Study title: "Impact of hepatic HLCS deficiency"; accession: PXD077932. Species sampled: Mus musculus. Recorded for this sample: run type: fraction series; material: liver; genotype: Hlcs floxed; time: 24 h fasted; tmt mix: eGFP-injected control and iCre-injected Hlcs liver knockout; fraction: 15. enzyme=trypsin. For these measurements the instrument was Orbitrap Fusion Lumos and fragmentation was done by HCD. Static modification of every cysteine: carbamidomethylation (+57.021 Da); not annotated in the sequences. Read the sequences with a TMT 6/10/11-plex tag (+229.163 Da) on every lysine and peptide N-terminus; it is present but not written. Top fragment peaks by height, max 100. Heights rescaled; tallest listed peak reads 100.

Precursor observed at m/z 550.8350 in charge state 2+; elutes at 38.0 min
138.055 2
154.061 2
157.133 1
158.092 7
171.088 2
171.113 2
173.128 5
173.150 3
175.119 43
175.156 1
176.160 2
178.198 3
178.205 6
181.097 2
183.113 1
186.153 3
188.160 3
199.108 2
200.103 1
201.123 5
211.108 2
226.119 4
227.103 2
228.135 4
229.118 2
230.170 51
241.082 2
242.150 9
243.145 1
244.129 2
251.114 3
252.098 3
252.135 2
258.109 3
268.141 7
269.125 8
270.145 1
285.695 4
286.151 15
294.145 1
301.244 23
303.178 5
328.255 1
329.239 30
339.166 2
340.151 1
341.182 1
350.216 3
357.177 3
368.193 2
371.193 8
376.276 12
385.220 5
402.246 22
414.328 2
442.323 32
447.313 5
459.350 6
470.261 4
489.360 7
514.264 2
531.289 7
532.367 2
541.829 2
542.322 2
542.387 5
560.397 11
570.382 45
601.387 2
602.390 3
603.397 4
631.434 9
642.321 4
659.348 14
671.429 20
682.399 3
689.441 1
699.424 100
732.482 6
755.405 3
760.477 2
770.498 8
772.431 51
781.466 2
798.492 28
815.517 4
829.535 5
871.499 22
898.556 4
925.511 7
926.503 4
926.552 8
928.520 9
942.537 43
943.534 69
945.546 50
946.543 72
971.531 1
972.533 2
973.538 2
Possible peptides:
1. VLQEVQR: 0.99
Modifications: only the fixed ones; Formula: C45[13C]4H86N13[15N]O14; Explained intensity: 56%; Backbone bonds with an ion: 6 of 6; Protein: Thiol S-methyltransferase TMT1B (Tmt1b, Q9DD20); Location: 156-162; Species: Mus musculus; Observed mass: 1099.655 Da; Stretches of unproven order: none
Annotated peaks:
mz,ion
158.092,y(1)-NH3
175.119,y(1)
201.123,EV-CO internal
211.108,EV-H2O internal
228.135,VQ internal
229.118,EV internal
230.170,cleaved tag
242.150,LQ internal
258.109,QE internal
286.151,y(2)-NH3
301.244,a(1)
303.178,y(2)
329.239,b(1)
339.166,QEV-H2O internal
357.177,QEV internal
371.193,LQE internal
385.220,y(3)-NH3
402.246,y(3)
414.328,a(2)
442.323,b(2)
470.261,LQEV internal
514.264,y(4)-NH3
531.289,y(4)
541.829,p-H2O++
542.322,p-NH3++
542.387,a(3)
570.382,b(3)
642.321,y(5)-NH3
659.348,y(5)
671.429,a(4)
682.399,b(4)-NH3
699.424,b(4)
755.405,y(6)-NH3
770.498,a(5)
772.431,y(6)
781.466,b(5)-NH3
798.492,b(5)
898.556,a(6)
926.552,b(6)